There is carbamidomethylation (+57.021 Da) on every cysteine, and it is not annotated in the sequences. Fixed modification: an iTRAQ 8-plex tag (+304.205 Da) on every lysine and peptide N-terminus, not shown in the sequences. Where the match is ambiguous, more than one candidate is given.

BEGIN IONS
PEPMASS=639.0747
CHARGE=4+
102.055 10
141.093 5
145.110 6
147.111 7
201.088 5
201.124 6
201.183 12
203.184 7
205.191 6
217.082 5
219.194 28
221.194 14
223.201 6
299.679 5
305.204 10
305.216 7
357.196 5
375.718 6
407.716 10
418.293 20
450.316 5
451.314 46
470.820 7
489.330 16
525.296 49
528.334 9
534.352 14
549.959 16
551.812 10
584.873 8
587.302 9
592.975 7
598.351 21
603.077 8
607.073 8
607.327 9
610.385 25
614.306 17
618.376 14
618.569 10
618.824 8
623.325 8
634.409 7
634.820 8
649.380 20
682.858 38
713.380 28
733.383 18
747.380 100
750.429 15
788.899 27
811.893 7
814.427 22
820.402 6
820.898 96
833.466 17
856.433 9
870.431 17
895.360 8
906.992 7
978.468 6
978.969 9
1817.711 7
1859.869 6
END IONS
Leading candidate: LAEQAERFDEM(+15.99)VTDM(+15.99)K
Reliability: 99%
Close rivals: none close
Modified residues: oxidation on M11 and oxidation on M15 | Formula: C94[13C]14H177N27[15N]2O37S2 | Monoisotopic mass: 2552.2712 Da | Precursor error: -0.6 ppm | Share of listed intensity explained: 58% | Backbone bonds with an ion: 11 of 15 | Precursor neutral mass: 2552.270 Da
Labelled peaks:
y1 451.314
y2 598.351
y2++ 299.679
y3 713.380
y3++ 357.196
y4 814.427
y4++ 407.716
b1 418.293
b2 489.330
b3 618.376
b7++ 551.812
b9++ 682.858
b10++ 747.380
b11++ 820.898
b12++ 870.431
b14++ 978.468
y2-CH4SO 534.352
y3-CH4SO 649.380
y4-CH4SO 750.429
y4-CH4SO++ 375.718
b11-H2O++ 811.893
parent-NH3++++ 634.820
int. AE 201.088
int. VT 201.124
int. TD 217.082
imm(E) 102.055
intact tag 305.216
b14++ M+1 978.969

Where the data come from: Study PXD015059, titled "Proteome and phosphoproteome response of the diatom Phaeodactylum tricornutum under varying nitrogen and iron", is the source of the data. Sample organism: Phaeodactylum tricornutum. The sample: material: cells; fraction: fraction 1. MS/MS acquired on LTQ Orbitrap Velos.